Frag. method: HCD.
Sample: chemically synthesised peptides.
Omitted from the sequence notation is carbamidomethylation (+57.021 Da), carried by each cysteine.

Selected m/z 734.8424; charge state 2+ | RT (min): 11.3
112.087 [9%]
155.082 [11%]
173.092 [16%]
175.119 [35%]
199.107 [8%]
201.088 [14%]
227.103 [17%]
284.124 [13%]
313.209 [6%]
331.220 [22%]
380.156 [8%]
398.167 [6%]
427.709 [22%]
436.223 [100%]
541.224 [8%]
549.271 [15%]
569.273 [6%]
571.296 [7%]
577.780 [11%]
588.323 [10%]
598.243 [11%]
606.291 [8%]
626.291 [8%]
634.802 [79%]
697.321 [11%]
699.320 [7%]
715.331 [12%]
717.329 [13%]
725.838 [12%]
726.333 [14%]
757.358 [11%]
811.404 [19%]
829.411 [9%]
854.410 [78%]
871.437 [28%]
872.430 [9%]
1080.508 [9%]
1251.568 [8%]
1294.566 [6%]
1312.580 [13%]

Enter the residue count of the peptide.
It contains 14 residues.

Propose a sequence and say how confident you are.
{"AEGGGPEPGEQERR": "high"}

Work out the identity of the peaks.
112.087 -> immonium R-NH3; 155.082 -> internal GP; 173.092 -> a2; 175.119 -> y1; 199.107 -> internal PE-CO; 201.088 -> b2; 227.103 -> internal PE; 284.124 -> internal GPE; 313.209 -> y2-H2O; 331.220 -> y2; 427.709 -> y7-NH3(2+); 436.223 -> y7(2+); 541.224 -> internal PGEQE; 549.271 -> y9(2+); 569.273 -> y10-NH3(2+); 571.296 -> y4-NH3; 577.780 -> y10(2+); 588.323 -> y4; 598.243 -> b7; 606.291 -> y11(2+); 626.291 -> y12-NH3(2+); 634.802 -> y12(2+); 699.320 -> y13(2+); 725.838 -> precursor-H2O(2+); 726.333 -> precursor-NH3(2+); 757.358 -> y6-NH3; 854.410 -> y7-NH3; 871.437 -> y7; 1080.508 -> y9-NH3; 1251.568 -> y12-NH3; 1294.566 -> b13

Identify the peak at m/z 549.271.
Ion y9(2+) is the peak at m/z 549.271: the last 9 residues (PEPGEQERR), charge 2+.

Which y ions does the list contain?
y1, y2, y4, y7, y9, y10, y11, y12 and y13.